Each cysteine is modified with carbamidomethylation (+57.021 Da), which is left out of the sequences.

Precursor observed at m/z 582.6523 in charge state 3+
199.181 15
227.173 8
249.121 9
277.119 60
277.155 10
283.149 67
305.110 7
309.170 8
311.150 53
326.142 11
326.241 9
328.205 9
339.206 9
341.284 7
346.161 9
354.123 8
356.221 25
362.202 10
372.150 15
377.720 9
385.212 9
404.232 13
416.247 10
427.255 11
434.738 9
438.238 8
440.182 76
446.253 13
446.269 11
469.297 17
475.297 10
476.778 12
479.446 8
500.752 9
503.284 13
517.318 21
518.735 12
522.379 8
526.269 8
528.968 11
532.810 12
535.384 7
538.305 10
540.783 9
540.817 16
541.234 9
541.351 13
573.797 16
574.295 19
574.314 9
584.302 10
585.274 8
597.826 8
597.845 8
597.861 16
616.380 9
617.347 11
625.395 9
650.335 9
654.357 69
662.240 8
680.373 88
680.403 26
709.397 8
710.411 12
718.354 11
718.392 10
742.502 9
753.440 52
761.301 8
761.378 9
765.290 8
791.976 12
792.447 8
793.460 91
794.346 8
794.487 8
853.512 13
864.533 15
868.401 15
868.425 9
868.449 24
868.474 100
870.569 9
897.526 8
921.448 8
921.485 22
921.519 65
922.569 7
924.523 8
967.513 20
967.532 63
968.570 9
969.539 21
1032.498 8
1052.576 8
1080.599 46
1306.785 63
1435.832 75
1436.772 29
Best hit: YFEIILVDVAHSAIR (99%)
Modified residues: none | Error: -9.2 ppm | Backbone bonds with an ion: 8 of 14 | Neutral mass: 1744.935 Da | Order not shown by the fragments: Y1-F2, A10-H11, S12-R15
Fragment annotation: {"446.269": "y4", "654.357": "y6", "753.440": "y7", "868.474": "y8", "434.738": "y8++", "967.532": "y9", "1080.599": "y10", "540.817": "y10++", "1306.785": "y12", "1435.832": "y13", "440.182": "b3", "283.149": "a2", "356.221": "internal-EII", "385.212": "internal-VDVA", "427.255": "internal-LVDV", "503.284": "internal-FEII"}

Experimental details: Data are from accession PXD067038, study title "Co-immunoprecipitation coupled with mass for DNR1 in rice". The biological source of the sample is Oryza sativa. Experimental condition: strain: Zhonghua 11; genotype: pAct::DNR1-Flag transgenic; treatment: anti-Flag co-immunoprecipitation of DNR1-Flag; extract: anti-Flag immunoprecipitate, gel band. Digested with trypsin. The fragmentation method was CID, and the measurements were made on autoflex.